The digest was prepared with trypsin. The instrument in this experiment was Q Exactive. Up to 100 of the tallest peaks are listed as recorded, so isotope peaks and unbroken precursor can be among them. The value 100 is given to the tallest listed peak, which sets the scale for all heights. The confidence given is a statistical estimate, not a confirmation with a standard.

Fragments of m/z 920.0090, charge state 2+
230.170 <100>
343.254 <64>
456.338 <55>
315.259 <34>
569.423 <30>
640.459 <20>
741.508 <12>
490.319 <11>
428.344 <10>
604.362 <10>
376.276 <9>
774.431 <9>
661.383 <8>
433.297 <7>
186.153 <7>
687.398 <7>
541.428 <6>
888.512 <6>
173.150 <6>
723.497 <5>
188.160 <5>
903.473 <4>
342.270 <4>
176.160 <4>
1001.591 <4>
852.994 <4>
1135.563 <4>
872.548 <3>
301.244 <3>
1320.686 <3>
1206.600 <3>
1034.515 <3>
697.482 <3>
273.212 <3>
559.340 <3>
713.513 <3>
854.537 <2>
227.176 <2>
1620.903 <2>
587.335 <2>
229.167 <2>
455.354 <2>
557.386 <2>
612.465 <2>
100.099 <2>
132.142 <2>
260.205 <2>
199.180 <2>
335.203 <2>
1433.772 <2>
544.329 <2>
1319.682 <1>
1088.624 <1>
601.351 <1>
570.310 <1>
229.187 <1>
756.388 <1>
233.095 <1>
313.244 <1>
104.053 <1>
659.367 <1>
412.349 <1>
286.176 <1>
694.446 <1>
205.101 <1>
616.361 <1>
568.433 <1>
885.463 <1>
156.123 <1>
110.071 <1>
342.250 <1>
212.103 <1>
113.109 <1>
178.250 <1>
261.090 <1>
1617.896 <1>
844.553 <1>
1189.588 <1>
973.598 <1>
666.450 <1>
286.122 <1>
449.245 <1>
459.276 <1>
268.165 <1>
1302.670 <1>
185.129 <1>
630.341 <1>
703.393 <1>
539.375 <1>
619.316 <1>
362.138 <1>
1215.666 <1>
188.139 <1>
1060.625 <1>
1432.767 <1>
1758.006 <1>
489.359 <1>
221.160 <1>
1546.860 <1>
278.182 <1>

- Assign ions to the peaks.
  376.276  y1
433.297  y2
490.319  y3
604.362  y4
343.254  b1
456.338  b2
569.423  b3
640.459  b4
741.508  b5
872.548  b6
1001.591  b7
1088.624  b8
587.335  y4-NH3
687.398  y5-CH4SO
774.431  y6-CH4SO
903.473  y7-CH4SO
1034.515  y8-CH4SO
1135.563  y9-CH4SO
1206.600  y10-CH4SO
1319.682  y11-CH4SO
1432.767  y12-CH4SO
723.497  b5-H2O
854.537  b6-H2O
315.259  a1
428.344  a2
541.428  a3
612.465  a4
713.513  a5
844.553  a6
973.598  a7
1060.625  a8
185.129  int(LA)
199.180  int(LL-CO)
205.101  int(TM-CO)
227.176  int(LL)
233.095  int(TM)
261.090  int(ME)
268.165  int(LAT-H2O)
286.176  int(LAT)
362.138  int(TME)
104.053  immonium M
230.170  cleaved tag

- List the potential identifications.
  1. [+229.1629]-LLLATMESM[+15.9949]NGGK[+229.1629] (99%)

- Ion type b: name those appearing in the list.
  b1, b2, b3, b4, b5, b6, b7 and b8.

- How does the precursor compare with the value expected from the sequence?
  Computed m/z 920.0096, giving -0.7 ppm error.

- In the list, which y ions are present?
  y1, y2, y3 and y4.

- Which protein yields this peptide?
  Aldehyde dehydrogenase 1A1 (ALDH1A1, P00352), residues 101 to 113.